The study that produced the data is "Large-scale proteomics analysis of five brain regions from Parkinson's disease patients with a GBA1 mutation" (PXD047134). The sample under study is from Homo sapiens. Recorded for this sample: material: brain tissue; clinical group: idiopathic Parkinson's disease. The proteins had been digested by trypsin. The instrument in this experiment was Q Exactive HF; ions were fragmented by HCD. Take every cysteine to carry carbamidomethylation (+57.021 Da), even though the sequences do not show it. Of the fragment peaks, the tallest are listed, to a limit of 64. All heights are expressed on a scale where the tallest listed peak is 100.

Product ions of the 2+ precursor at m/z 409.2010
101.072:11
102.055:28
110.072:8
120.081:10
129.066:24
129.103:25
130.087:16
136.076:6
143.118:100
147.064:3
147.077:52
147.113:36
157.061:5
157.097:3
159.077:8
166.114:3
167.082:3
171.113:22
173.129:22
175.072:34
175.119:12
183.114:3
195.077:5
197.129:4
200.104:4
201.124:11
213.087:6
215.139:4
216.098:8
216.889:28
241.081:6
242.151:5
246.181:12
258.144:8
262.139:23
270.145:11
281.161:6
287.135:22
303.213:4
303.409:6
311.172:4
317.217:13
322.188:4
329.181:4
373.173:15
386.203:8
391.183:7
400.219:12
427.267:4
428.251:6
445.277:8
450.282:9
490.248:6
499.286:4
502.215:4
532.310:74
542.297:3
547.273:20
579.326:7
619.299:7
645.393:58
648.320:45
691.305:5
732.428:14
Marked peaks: 102.055 (E immonium), 129.103 (y1-H2O), 130.087 (y1-NH3), 147.113 (y1), 171.113 (a2), 246.181 (y2), 490.248 (y4), 619.299 (y5)
What it could be:
1. TPEEDVK: fairly confident
Molecular formula: C34H56N8O15; Mass error: +1.1 ppm; Intensity explained: 16%; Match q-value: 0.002; Measured neutral mass: 816.387 Da